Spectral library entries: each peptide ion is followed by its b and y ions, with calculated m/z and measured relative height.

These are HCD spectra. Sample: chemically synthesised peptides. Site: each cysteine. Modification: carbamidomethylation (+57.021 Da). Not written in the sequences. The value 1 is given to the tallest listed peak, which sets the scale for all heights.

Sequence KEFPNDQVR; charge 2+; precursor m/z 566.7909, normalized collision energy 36
-----
175.119	0.12 = y1
258.145	0.08 = b2
274.187	0.02 = y2
364.688	0.20 = y6²⁺
402.246	0.22 = y3
405.213	0.11 = b3
438.222	0.06 = y7²⁺
517.273	0.05 = y4
631.316	0.11 = y5
728.369	1.00 = y6
731.336	0.02 = b6
859.394	0.02 = b7
875.437	0.65 = y7
1004.480	0.40 = y8
-----

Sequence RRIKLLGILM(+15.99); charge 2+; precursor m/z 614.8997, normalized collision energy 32
-----
166.053	0.56 = y1
279.137	0.31 = y2
390.782	0.05 = b6²⁺
419.293	0.10 = b7²⁺
475.835	0.46 = b8²⁺
532.377	1.00 = b9²⁺
554.389	0.04 = b4
837.578	0.05 = b7
950.662	0.06 = b8
-----

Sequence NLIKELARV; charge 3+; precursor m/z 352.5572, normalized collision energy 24
-----
118.086	0.03 = y1
173.116	0.02 = y3²⁺
228.134	0.11 = b2
229.658	0.07 = y4²⁺
274.187	0.15 = y2
345.224	1.00 = y3
358.227	0.81 = y6²⁺
414.769	0.99 = y7²⁺
458.309	0.43 = y4
471.311	0.26 = y8²⁺
587.351	0.79 = y5
598.356	0.05 = b5
715.446	0.21 = y6
-----

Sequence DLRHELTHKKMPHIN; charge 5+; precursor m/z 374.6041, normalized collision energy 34
-----
133.061	1.00 = y1
193.113	0.07 = b3²⁺
229.118	0.16 = b2
261.643	0.46 = b4²⁺
326.164	0.78 = b5²⁺
377.540	0.27 = b9³⁺
382.706	0.42 = b6²⁺
383.204	0.29 = y3
385.219	0.62 = b3
433.230	0.14 = b7²⁺
434.247	0.09 = y7²⁺
463.919	0.08 = b11³⁺
480.257	0.26 = y4
495.598	0.05 = y12³⁺
501.759	0.11 = b8²⁺
522.278	0.62 = b4
541.956	0.40 = b13³⁺
565.807	0.21 = b9²⁺
629.854	0.07 = b10²⁺
651.321	0.40 = b5
695.375	0.07 = b11²⁺
764.405	0.12 = b6
865.453	0.19 = b7
-----

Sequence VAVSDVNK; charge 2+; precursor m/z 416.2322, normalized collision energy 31
-----
147.113	0.12 = y1
171.113	0.73 = b2
261.156	0.35 = y2
331.179	0.04 = y6²⁺
360.224	0.19 = y3
472.240	0.04 = b5
475.251	0.13 = y4
562.283	0.70 = y5
661.352	1.00 = y6
732.389	0.73 = y7
-----

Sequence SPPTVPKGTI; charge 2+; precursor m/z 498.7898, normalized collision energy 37
-----
132.102	0.03 = y1
185.092	0.27 = b2
233.150	0.03 = y2
282.145	0.03 = b3
290.171	0.01 = y3
383.193	0.01 = b4
406.747	0.09 = y8²⁺
418.266	0.08 = y4
455.274	0.11 = y9²⁺
515.319	1.00 = y5
614.387	0.11 = y6
707.409	0.01 = b7
715.435	0.05 = y7
812.488	0.23 = y8
-----

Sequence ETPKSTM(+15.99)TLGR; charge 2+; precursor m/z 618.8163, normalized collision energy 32
-----
175.119	0.04 = y1
231.098	0.02 = b2
232.140	0.04 = y2
455.245	0.15 = y8²⁺
503.771	1.00 = y9²⁺
554.295	0.09 = y10²⁺
593.308	0.03 = y5
694.355	0.09 = y6
781.387	0.44 = y7
909.482	0.11 = y8
1006.535	0.20 = y9
-----

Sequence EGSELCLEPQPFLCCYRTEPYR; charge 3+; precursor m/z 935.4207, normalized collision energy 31
-----
175.119	0.05 = y1
187.071	0.02 = b2
435.235	0.10 = y3
516.230	0.04 = b5
564.278	0.01 = y4
572.764	0.01 = y8²⁺
652.779	0.02 = y9²⁺
676.261	0.02 = b6
709.321	0.01 = y10²⁺
789.345	0.02 = b7
831.382	0.16 = y12²⁺
895.411	0.02 = y13²⁺
918.387	0.03 = b8
943.937	1.00 = y14²⁺
1008.459	0.25 = y15²⁺
1065.001	0.21 = y16²⁺
1145.016	0.28 = y17²⁺
1201.558	0.09 = y18²⁺
-----